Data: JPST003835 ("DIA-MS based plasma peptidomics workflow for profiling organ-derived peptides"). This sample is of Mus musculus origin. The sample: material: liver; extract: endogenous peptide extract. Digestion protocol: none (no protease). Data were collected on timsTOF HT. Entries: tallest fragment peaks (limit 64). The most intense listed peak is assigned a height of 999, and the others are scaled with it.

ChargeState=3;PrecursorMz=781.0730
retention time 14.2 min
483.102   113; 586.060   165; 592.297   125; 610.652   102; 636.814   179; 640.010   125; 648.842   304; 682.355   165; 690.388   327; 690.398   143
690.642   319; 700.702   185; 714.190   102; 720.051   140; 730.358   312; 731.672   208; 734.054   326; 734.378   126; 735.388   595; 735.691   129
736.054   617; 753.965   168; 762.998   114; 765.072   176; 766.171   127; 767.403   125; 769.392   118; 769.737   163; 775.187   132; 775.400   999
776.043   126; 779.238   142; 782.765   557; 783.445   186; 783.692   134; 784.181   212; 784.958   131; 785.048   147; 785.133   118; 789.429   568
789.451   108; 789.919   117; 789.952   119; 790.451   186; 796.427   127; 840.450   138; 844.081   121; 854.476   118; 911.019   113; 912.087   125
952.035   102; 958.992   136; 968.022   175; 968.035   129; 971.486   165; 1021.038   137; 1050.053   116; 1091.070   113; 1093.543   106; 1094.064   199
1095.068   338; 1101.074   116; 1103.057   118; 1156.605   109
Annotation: 636.814 [b_11++]; 734.378 [b_13-H2O++]; 775.400 [precursor-NH3+++]; 789.429 [y_13++]; 958.992 [y_16-NH3++]; 1091.070 [y_18-NH3++]
Sequence: [Acetyl]-TTYNNKGPKPERGRFLHFH
Estimated probability: 60%
Other candidates: other [40%]